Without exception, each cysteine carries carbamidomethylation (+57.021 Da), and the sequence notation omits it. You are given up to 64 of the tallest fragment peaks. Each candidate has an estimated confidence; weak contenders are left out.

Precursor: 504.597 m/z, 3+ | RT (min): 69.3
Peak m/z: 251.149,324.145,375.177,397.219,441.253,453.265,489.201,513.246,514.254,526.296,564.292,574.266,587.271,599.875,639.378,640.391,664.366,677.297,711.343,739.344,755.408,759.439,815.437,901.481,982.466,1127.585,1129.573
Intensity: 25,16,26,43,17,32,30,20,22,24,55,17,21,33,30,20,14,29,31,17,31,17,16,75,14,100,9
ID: DVAVPEFDLHIEK 90%
Mods: none
Formula: C69H106N16O22
Share of listed intensity explained: 45%
From protein: Smr domain-containing protein (SAMN05444388_105254, A0A1M5P6Y6)
Observed mass: 1510.769 Da
Peaks accounted for: 489.201 (int. PEFD) | 513.246 (int. FDLH) | 526.296 (y4) | 564.292 (y9^2) | 639.378 (y5) | 739.344 (int. PEFDLH) | 901.481 (y7) | 1127.585 (y9)

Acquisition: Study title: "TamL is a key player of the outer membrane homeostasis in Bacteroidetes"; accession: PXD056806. Sample origin: Flavobacterium johnsoniae. Recorded for this sample: medium: CYE medium. Proteins were digested with trypsin. For these measurements the instrument was timsTOF Pro.